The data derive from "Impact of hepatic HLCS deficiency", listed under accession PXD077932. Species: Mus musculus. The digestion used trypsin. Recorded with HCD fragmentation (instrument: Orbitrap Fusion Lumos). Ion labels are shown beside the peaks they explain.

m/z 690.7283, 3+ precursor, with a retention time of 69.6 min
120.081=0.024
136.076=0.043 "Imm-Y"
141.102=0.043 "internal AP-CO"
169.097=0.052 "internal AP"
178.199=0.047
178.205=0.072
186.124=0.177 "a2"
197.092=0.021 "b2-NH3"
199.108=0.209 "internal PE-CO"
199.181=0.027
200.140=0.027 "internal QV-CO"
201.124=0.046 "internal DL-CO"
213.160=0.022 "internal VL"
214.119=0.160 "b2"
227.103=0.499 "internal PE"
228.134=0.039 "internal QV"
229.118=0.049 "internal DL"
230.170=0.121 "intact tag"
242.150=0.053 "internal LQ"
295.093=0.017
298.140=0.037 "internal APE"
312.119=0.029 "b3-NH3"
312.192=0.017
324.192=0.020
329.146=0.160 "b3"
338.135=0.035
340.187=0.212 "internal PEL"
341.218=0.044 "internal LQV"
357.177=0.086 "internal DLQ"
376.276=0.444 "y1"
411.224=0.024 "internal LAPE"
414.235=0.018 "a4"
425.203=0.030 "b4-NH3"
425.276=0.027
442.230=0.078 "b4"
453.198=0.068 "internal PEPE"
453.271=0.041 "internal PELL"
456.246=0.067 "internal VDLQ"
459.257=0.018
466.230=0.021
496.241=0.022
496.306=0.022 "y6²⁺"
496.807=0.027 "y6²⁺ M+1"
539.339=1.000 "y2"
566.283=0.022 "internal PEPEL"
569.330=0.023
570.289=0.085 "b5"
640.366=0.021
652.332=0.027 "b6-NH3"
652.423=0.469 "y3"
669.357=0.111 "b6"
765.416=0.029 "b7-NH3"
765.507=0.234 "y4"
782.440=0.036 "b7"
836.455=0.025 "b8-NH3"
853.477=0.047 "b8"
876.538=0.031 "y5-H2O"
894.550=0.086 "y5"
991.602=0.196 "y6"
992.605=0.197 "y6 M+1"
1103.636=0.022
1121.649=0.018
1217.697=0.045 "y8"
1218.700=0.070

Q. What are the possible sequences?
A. NVDLQVLAPEPELLYK(tmt)
Reliability: 0.99

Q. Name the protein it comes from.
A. Polymeric immunoglobulin receptor (Pigr, O70570), residues 232 to 247.

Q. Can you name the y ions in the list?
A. y1, y2, y3, y4, y5, y6 and y8.

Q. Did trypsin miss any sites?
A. No, none.